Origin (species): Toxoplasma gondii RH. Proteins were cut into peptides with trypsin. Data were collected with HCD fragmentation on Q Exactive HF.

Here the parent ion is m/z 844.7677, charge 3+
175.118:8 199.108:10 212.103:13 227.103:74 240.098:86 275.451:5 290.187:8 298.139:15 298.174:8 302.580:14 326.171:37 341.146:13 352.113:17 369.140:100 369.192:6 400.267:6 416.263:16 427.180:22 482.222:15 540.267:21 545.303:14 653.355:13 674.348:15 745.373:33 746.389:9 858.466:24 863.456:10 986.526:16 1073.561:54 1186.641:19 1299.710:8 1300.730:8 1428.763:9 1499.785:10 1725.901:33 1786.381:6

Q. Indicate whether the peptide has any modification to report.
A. Affirmative: cyclisation to pyroglutamate on the N-terminus.

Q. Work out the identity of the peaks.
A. 175.118 = y1, 199.108 = int(PE-CO), 212.103 = a2, 227.103 = int(PE), 240.098 = b2, 298.139 = int(PEA), 326.171 = int(PEV), 341.146 = a3, 352.113 = b3-NH3, 369.140 = b3, 416.263 = y3, 427.180 = int(PEAE), 482.222 = b4, 540.267 = int(PEAEL), 545.303 = y4, 674.348 = y5, 745.373 = y6, 858.466 = y7, 863.456 = y15 2+, 986.526 = y8, 1073.561 = y9, 1186.641 = y10, 1299.710 = y11, 1428.763 = y12, 1499.785 = y13, 1725.901 = y15

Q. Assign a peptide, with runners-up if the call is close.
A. [-17.0265]-QQELPEVPEAELLSQLAEEQLR - 0.99

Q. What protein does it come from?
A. Rhoptry kinase family protein ROP11 (Incomplete catalytic triad) (BN1205_068600, B9Q8A9), residues 244 to 265.

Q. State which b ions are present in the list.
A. b2, b3 and b4.

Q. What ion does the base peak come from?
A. At m/z 369.140: b3, corresponding to the first 3 residues (QQE), charge 1+.